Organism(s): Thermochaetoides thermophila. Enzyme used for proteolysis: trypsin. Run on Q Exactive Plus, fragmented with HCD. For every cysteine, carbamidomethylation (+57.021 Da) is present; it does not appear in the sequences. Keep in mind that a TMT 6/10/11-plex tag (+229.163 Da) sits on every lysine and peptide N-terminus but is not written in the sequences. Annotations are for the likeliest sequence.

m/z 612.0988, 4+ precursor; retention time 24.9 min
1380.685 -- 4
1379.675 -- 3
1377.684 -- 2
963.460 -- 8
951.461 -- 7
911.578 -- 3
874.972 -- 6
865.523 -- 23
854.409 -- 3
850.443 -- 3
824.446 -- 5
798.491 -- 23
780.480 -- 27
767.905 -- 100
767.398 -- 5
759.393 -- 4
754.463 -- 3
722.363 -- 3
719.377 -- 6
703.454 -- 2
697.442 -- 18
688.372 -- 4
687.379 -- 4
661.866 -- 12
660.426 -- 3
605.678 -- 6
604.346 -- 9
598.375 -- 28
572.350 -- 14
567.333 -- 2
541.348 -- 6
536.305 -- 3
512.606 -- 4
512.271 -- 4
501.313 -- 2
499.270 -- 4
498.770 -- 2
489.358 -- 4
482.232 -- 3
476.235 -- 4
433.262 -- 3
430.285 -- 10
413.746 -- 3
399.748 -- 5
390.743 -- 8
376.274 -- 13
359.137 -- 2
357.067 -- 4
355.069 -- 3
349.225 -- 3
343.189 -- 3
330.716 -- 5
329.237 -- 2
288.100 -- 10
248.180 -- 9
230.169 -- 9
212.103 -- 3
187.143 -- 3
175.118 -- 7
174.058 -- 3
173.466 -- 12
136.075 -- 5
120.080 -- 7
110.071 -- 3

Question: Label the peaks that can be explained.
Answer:
y1 175.12
y4 501.31
y5 572.35
y6 687.38
y7 850.44
y8(2+) 604.35
y9(2+) 661.87
y10(2+) 719.38
y11(2+) 767.91
y11(3+) 512.27
y12(2+) 824.45
y13(2+) 874.97
b1 329.24
b2 430.29
b4 598.38
b5 697.44
b6 798.49
b7 911.58
y11-NH3(2+) 759.39
b6-H2O 780.48
internal PDDKYD 963.46
imm Y 136.08
cleaved tag 230.17
y11(3+) iso1 512.61

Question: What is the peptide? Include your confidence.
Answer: VTPAVTIPDDKYDALVNR, probability 99%

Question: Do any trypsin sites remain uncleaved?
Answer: The sequence shows 1: after K11.